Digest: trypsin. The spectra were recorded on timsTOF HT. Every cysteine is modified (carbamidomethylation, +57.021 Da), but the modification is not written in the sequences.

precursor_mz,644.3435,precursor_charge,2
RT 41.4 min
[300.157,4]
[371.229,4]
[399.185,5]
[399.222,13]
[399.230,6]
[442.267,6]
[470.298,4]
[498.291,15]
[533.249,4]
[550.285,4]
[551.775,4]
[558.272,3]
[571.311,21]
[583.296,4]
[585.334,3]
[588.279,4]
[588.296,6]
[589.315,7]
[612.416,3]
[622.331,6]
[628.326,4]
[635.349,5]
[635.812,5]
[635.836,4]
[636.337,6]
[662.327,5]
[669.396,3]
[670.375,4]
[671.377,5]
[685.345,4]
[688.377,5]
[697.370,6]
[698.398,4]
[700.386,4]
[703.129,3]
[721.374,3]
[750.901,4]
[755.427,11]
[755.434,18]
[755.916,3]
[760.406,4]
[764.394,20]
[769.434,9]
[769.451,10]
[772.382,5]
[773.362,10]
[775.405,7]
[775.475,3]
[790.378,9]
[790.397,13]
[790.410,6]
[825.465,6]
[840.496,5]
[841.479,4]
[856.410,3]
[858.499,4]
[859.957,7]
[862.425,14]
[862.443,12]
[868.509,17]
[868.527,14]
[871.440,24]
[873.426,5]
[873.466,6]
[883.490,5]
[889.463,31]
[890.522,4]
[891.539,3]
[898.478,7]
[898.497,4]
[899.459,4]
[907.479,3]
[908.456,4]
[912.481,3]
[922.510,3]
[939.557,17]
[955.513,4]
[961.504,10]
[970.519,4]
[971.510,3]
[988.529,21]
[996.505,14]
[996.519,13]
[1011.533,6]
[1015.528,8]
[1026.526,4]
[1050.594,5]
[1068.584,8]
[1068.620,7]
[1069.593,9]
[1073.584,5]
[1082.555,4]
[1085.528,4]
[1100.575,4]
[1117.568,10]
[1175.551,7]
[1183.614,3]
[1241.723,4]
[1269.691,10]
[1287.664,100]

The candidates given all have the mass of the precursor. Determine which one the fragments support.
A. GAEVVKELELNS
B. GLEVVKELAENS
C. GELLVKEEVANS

Option B: GLEVVKELAENS. The matched b and y ions number 2 for A, 12 for B and 5 for C.

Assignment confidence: near certain, 99%
Matched peaks: [(300.157, "b3"), (371.229, "a4"), (399.222, "b4"), (442.267, "KELA internal"), (470.298, "a5"), (498.291, "b5"), (533.249, "y5"), (550.285, "y10-H2O^2+"), (635.349, "precursor-H2O^2+"), (635.836, "precursor-NH3^2+"), (636.337, "precursor-NH3^2+ 13C"), (755.427, "b7"), (772.382, "y7-H2O"), (773.362, "y7-NH3"), (790.397, "y7"), (868.509, "b8"), (871.440, "y8-H2O"), (889.463, "y8"), (922.510, "b9-NH3"), (939.557, "b9"), (970.519, "y9-H2O"), (971.510, "y9-NH3"), (988.529, "y9"), (1050.594, "b10-H2O"), (1068.584, "b10"), (1069.593, "b10 13C"), (1117.568, "y10")]